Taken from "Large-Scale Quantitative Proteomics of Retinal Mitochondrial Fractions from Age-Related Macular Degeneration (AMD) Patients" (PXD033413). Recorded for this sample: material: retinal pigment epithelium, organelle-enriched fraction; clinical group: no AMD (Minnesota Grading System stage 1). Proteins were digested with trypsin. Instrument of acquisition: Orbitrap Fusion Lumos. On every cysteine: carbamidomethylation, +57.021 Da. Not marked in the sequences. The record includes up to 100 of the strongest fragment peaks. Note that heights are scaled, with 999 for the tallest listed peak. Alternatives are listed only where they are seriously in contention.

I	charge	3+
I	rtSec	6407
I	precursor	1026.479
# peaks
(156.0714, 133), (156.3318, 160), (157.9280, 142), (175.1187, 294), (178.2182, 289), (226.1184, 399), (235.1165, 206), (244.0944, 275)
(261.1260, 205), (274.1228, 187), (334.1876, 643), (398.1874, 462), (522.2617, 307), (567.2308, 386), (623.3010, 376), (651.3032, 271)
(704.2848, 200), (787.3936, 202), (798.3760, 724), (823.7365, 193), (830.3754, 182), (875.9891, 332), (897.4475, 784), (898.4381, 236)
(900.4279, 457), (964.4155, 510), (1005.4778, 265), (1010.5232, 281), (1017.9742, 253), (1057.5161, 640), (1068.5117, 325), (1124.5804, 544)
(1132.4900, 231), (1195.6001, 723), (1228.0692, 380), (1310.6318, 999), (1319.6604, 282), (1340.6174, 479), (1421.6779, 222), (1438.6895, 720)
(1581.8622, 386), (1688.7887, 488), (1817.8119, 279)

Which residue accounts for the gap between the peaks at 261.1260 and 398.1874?
The distance between the peaks is 137.0614, which fits the residue mass of histidine (H), 137.0589.

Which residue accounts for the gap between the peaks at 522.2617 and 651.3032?
A difference of 129.0415 is observed; it matches glutamate (E), residue mass 129.0426.

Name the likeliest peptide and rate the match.
* LM(+15.99)HPQPEDPAKESYQDANLVFEEFAR 99%

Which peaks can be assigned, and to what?
175.12 [y1]; 226.12 [int. PQ]; 235.12 [int. HP]; 261.13 [b2]; 334.19 [b3-CH4SO]; 398.19 [b3]; 522.26 [y4]; 623.30 [b5]; 651.30 [y5]; 798.38 [y6]; 897.45 [y7]; 900.43 [y15-H2O++]; 964.42 [b8]; 1010.52 [y8]; 1057.52 [y18++]; 1068.51 [b10-CH4SO]; 1124.58 [y9]; 1132.49 [b10]; 1195.60 [y10]; 1228.07 [y21++]; 1310.63 [y11]; 1340.62 [y23++]; 1421.68 [y12-NH3]; 1438.69 [y12]; 1688.79 [y14]; 1817.81 [y15]

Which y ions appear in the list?
y1, y4, y5, y6, y7, y8, y9, y10, y11, y12, y14, y15, y18, y21 and y23.

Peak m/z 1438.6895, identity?
m/z 1438.6895 is due to y12, that is, the last 12 residues (QDANLVFEEFAR), charge 1+.